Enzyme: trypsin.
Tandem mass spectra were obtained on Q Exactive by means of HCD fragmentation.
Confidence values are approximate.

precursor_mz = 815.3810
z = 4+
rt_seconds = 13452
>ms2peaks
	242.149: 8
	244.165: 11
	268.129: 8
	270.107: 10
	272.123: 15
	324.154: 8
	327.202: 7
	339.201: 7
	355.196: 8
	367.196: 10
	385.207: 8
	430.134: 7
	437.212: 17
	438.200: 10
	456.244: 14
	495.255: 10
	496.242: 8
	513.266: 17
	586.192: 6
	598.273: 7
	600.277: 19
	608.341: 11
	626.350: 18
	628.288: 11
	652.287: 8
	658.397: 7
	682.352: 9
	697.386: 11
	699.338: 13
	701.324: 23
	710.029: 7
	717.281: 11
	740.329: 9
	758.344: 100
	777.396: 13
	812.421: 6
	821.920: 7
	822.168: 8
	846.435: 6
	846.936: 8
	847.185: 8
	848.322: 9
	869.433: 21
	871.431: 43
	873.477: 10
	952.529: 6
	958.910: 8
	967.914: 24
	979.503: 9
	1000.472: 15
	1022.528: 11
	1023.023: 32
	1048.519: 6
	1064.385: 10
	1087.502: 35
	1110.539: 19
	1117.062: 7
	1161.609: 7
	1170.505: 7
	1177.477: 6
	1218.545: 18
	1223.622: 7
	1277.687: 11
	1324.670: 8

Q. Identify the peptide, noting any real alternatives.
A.
- EAALQIAGDPSGITPGDC[Carbamidomethyl]SSLMSEIGTYFDR (confidence 99%)

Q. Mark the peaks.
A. 242.149 internal-LQ, 270.107 internal-GDP, 272.123 b3, 355.196 internal-PSGI, 367.196 b4-H2O, 385.207 b4, 437.212 y3, 456.244 internal-PSGIT, 495.255 b5-H2O, 496.242 b5-NH3, 513.266 b5, 600.277 y4, 608.341 b6-H2O, 626.350 b6, 697.386 b7, 701.324 y5, 740.329 y6-H2O, 758.344 y6, 869.433 b9, 871.431 y7, 958.910 y17-H2O²⁺, 967.914 y17²⁺, 1000.472 y8, 1087.502 y9, 1110.539 b12, 1218.545 y10, 1223.622 b13, 1324.670 b14

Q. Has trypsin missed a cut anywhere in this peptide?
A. Count: 0.